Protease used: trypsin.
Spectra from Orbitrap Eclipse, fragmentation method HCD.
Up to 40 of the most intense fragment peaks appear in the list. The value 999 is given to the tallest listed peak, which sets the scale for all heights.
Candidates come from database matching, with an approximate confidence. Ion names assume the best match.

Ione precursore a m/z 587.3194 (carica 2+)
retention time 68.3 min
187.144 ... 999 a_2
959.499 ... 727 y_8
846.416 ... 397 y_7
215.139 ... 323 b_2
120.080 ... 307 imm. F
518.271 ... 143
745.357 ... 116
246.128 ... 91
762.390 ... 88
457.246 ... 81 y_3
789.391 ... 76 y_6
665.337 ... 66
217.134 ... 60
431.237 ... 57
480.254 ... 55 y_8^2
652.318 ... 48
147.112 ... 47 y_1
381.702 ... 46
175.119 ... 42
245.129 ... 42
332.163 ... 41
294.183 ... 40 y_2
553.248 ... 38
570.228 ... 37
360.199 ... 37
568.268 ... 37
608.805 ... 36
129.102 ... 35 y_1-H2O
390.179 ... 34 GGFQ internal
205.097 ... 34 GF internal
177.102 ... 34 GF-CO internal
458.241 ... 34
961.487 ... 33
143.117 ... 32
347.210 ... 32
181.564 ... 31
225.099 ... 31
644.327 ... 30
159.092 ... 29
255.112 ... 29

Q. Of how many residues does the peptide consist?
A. It contains 10 residues.

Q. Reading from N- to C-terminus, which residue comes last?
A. Lysine, symbol K.

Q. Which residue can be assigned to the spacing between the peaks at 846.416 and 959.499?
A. The match is leucine or isoleucine (L/I): gap 113.083, residue mass 113.084.

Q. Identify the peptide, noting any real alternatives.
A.
- TILGGFQYFK, 0.99

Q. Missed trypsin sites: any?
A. None present.